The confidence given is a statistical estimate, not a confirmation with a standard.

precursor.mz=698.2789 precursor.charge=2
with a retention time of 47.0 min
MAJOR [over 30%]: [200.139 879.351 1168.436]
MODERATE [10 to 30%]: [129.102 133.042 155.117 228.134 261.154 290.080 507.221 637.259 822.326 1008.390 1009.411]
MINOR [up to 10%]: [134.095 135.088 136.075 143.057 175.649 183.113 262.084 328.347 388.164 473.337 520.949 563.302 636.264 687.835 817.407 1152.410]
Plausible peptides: {"NIC[Carbamidomethyl]EGGEEMDNK": 0.99}
Calculated mass: 1394.5442 Da
Mass error: -0.7 ppm
Matched intensity: 61%
Bonds covered: 7 of 11
Protein's organism: Homo sapiens
Precursor neutral mass: 1394.543 Da
Fragment annotation: 261.154 y2 +NK, 507.221 y4 +MD, 636.264 y5 +E, 822.326 y7 +GE, 879.351 y8 +G, 1008.390 y9 +E, 228.134 b2 +NI, 388.164 b3 +C[Carbamidomethyl], 129.102 y1-H2O, 200.139 a2, 262.084 C[Carbamidomethyl]E-CO internal, 290.080 C[Carbamidomethyl]E internal, 133.042 imm(C(cam))

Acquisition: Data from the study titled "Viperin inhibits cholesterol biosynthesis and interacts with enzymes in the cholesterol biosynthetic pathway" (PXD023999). Source organism: Homo sapiens. Sample conditions: strain: HEK293T; material: cells; genotype: 3x-FLAG empty vector; treatment: anti-FLAG pull-down; extract: anti-FLAG immunoprecipitation. The digesting enzyme was trypsin. Setup: Orbitrap Fusion, HCD.